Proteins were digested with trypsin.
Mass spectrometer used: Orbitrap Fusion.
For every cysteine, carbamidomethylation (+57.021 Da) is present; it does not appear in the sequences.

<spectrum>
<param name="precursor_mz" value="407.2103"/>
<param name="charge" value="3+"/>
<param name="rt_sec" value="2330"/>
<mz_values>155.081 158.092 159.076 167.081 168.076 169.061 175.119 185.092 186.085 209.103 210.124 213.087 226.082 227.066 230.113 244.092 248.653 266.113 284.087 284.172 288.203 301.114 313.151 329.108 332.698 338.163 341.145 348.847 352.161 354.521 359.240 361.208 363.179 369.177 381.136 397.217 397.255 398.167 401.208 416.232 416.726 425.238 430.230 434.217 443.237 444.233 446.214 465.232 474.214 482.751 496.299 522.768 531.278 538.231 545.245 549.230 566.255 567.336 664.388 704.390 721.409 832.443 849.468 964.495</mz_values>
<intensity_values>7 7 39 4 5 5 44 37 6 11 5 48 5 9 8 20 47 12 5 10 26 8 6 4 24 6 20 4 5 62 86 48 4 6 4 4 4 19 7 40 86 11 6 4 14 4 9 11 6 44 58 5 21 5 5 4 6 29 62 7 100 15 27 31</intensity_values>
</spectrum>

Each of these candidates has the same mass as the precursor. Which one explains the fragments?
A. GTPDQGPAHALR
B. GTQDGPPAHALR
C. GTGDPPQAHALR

Choose A, GTPDQGPAHALR.

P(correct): 99%
Fragment annotation: 155.081 int. GP; 158.092 y1-NH3; 159.076 b2; 175.119 y1; 185.092 int. PD-CO; 186.085 int. QG; 209.103 int. AH; 213.087 int. PD; 244.092 int. DQ; 248.653 y4++; 284.172 y5++; 288.203 y2; 301.114 int. DQG; 332.698 y6++; 341.145 int. PDQ; 354.521 y10+++; 359.240 y3; 361.208 y7++; 363.179 int. GPAH; 398.167 int. PDQG; 401.208 prec-H2O+++; 416.726 y8-NH3++; 425.238 y8++; 482.751 y9++; 496.299 y4; 522.768 y10-NH3++; 531.278 y10++; 538.231 b6-H2O; 566.255 int. PDQGPA; 567.336 y5; 664.388 y6; 704.390 y7-NH3; 721.409 y7; 832.443 y8-NH3; 849.468 y8; 964.495 y9